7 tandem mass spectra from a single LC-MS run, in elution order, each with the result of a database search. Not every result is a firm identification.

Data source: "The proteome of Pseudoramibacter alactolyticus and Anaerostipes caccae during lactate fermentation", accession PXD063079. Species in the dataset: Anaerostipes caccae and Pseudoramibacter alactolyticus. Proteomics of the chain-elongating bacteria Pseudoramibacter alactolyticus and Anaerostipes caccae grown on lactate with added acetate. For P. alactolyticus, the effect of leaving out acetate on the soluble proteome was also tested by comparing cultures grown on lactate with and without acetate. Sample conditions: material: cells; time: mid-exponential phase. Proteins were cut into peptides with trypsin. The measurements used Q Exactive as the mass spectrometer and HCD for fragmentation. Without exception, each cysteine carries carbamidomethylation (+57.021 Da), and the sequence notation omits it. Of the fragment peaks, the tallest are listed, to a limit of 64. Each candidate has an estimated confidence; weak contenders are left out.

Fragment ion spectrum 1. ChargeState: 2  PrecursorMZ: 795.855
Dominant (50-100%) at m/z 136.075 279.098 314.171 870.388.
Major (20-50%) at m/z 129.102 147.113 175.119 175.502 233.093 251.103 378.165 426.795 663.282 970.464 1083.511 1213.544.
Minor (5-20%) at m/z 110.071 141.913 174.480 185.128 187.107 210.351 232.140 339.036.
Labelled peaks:
y1 +K	147.113
y7	870.388
y9 +NV	1083.511
b2 +YD	279.098
b3 +V	378.165
y1-H2O	129.102
a2	251.103
VS internal	187.107
immonium Y	136.075
Leading candidate: YDVENVSEESYQK isolated at M+1 (90%)
Modified residues: none; Monoisotopic mass: 1588.6893 Da; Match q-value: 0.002

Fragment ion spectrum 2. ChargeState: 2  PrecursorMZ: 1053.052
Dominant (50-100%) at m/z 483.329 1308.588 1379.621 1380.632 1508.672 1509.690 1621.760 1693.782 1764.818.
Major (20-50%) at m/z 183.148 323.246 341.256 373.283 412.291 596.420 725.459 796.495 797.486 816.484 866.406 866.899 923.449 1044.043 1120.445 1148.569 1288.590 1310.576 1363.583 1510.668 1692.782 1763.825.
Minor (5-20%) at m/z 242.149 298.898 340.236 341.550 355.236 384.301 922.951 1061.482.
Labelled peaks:
y3 +ILK	373.283
y7	816.484
y10 +GCD	1148.569
y11 +C	1308.588
y12 +A	1379.621
y13 +E	1508.672
y14 +L	1621.760
y15 +A	1692.782
y16 +A	1763.825
b3 +KLV	341.256
b4 +A	412.291
b5 +A	483.329
b6 +L	596.420
b7 +E	725.459
b8 +A	796.495
b12	1288.590
b16++	866.406
b17++ +I	922.951
y17-NH3++	923.449
b3-H2O	323.246
precursor-NH3++	1044.043
VAA internal	242.149
LVAA internal	355.236
y12 M+1	1380.632
y15 M+1	1693.782
y16 M+1	1764.818
Leading candidate: KLVAALEACGCDEGKEILK isolated at M+1 (99%)
Modified residues: only the fixed ones; Monoisotopic mass: 2103.0704 Da; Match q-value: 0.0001

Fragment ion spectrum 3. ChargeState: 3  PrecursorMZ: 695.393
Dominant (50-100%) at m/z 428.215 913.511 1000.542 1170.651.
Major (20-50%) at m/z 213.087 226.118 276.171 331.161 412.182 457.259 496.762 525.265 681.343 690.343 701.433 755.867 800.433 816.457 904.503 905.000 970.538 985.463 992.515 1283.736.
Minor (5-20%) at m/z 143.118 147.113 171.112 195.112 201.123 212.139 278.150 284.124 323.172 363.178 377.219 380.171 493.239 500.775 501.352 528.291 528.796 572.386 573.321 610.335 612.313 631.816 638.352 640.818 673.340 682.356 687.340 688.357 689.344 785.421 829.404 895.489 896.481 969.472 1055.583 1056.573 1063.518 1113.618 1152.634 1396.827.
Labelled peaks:
y1 +K	147.113
y4 +VVR	501.352
y5 +A	572.386
y6 +E	701.433
y7 +D	816.457
y9 +SP	1000.542
y9++	500.775
y10 +L	1113.618
y12 +IG	1283.736
y13 +I	1396.827
y17++	904.503
b2 +FK	276.171
b6	687.340
b7 +I	800.433
b8 +I	913.511
b8++	457.259
b9 +G	970.538
b11 +LS	1170.651
b8-H2O	895.489
b8-NH3	896.481
b11-H2O	1152.634
IG-CO internal	143.118
IG internal	171.112
LS internal	201.123
PD internal	213.087
PDA internal	284.124
PDAQ internal	412.182
DAQI internal	428.215
PDAQI internal	525.265
PDAQII internal	638.352
y17++ M+1	905.000
Leading candidate: FKPDAQIIGLSPDEAVVRK isolated at M+1 (99%)
Modified residues: none; Monoisotopic mass: 2082.1473 Da; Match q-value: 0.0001

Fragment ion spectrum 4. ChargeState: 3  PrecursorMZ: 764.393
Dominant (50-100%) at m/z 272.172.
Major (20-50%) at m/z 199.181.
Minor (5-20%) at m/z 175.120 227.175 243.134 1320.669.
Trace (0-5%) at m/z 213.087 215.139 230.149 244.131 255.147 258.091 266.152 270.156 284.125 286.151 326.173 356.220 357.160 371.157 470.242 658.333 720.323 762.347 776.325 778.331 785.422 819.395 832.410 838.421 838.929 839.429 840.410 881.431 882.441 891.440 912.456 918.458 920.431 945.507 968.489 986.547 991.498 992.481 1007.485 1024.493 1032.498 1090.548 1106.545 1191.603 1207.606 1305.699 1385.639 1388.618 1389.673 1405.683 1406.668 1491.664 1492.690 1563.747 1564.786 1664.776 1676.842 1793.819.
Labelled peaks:
y1 +R	175.120
y2 +P	272.172
y6	778.331
y8 +TK	1007.485
y9 +V	1106.545
y10 +T	1207.606
y11 +L	1320.669
y14 +PCV	1676.842
y14++	838.929
y15++ +S	882.441
y17++ +TA	968.489
b2 +LI	227.175
b3 +E	356.220
y2-NH3	255.147
y18-NH3++	1024.493
a2	199.181
DP internal	213.087
LT internal	215.139
TK internal	230.149
IE internal	243.134
PC internal	258.091
PCV internal	357.160
y14++ M+1	839.429
Leading candidate: LIETASPCVLTVTKP(+15.99)DYDPR (50%)

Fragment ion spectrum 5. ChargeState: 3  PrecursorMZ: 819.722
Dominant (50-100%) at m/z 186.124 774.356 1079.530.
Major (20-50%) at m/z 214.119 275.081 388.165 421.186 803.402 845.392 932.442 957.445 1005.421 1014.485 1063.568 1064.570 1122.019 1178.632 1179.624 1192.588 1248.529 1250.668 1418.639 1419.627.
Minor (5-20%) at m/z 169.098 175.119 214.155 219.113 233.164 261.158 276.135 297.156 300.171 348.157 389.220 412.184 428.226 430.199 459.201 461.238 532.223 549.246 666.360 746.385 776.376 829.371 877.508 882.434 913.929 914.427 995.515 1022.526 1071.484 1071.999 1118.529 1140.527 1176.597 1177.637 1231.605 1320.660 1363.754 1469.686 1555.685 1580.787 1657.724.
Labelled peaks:
y4	421.186
y5 +Q	549.246
y7 +PQ	774.356
y8 +A	845.392
y9 +C	1005.421
y11 +GW	1248.529
y13 +GI	1418.639
y14 +H	1555.685
y17++ +GLT	913.929
y18++ +S	957.445
y20++ +DI	1071.484
y21++ +T	1122.019
b2 +NV	214.119
b4 +TD	430.199
y5-NH3	532.223
b3-H2O	297.156
b4-H2O	412.184
a2	186.124
AP internal	169.098
GGC internal	275.081
y17++ M+1	914.427
Leading candidate: NVTDISGLTHGIGWCAPQQGGCK isolated at M+1 (99%)
Modified residues: only the fixed ones; Monoisotopic mass: 2455.1373 Da; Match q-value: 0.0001

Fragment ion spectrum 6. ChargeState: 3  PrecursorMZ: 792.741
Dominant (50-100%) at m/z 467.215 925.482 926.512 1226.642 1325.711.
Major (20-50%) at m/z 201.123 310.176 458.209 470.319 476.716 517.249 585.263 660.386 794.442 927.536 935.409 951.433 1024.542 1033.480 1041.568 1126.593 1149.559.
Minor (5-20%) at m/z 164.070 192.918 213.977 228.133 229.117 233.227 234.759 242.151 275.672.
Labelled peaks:
y2 +YK	310.176
y7	794.442
y8 +M	925.482
y9 +V	1024.542
y11 +TT	1226.642
y12 +V	1325.711
b9	951.433
b11 +VV	1149.559
b9-H2O++	467.215
b10-NH3	1033.480
TV internal	201.123
LN internal	228.133
GAL internal	242.151
Leading candidate: EHGALNNNTVVTTVMSNLGLYK isolated at M+1 (85%)
Modified residues: none; Monoisotopic mass: 2374.1951 Da; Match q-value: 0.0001

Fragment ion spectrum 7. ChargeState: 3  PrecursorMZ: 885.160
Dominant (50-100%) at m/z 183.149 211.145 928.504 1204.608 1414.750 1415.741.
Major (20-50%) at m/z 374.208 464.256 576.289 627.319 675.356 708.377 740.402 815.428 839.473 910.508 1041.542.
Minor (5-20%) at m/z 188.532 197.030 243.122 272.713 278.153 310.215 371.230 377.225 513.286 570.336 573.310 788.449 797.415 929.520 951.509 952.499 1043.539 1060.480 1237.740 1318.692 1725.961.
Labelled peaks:
y2 +MK	278.153
y3 +V	377.225
y4 +S	464.256
y5 +Y	627.319
y6 +L	740.402
y7 +V	839.473
y8 +A	910.508
y9 +M	1041.542
y10 +Y	1204.608
y12 +PL	1414.750
b4	371.230
b9	815.428
b10 +I	928.504
b9-H2O	797.415
IP-CO internal	183.149
IP internal	211.145
PIV internal	310.215
PLY internal	374.208
PLYMA internal	576.289
PLYMAV internal	675.356
Leading candidate: GLVTQASSAIPIVPLYMAVLYSVMK isolated at M+2 (99%)
Modified residues: none; Monoisotopic mass: 2650.4478 Da; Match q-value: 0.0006